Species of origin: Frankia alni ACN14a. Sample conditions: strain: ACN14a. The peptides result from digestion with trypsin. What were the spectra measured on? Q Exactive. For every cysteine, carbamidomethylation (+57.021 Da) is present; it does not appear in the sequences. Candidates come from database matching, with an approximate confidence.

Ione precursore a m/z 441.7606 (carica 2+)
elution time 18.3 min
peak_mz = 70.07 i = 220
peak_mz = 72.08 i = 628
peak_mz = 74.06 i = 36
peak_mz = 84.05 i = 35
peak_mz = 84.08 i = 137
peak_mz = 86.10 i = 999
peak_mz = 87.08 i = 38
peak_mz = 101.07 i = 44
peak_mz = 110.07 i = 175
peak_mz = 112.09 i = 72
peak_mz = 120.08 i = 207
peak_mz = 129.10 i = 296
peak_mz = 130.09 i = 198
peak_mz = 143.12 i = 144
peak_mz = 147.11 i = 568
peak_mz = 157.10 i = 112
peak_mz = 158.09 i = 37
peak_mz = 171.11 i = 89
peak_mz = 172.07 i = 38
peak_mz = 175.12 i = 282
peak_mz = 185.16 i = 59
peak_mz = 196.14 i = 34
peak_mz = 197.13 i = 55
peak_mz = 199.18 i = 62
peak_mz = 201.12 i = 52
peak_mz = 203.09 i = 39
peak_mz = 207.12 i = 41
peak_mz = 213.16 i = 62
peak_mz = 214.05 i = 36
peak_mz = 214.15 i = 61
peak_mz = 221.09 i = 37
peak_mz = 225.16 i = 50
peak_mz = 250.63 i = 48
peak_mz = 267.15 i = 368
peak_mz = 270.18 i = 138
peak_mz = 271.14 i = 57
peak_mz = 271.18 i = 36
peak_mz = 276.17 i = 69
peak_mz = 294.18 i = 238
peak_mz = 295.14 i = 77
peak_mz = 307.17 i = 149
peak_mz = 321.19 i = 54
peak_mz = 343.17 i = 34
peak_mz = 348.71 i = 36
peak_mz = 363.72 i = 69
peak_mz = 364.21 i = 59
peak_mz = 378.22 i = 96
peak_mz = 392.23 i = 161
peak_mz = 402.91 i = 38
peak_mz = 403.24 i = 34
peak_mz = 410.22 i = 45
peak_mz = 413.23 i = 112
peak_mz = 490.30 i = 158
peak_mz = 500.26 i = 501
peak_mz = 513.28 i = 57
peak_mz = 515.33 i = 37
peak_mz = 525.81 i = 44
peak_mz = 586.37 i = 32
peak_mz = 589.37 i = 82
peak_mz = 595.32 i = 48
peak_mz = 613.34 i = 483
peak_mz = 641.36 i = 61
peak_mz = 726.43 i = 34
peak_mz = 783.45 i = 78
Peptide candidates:
#1 VGILSHTR (99%)
Modified residues: none | Calculated monoisotopic mass: 881.5083 Da | Organism: Frankia alni | Residues whose order the peaks leave open: none
Interpreted peaks: 72.08 immonium V; 74.06 immonium T; 86.10 immonium L/I; 110.07 immonium H; 112.09 immonium R-NH3; 129.10 a2; 143.12 internal GI-CO; 157.10 b2; 158.09 y1-NH3; 171.11 internal GI; 175.12 y1; 201.12 internal LS; 250.63 y4^2; 270.18 b3; 276.17 y2; 307.17 y5^2; 363.72 y6^2; 392.23 y7^2; 413.23 y3; 500.26 y4; 613.34 y5; 726.43 y6; 783.45 y7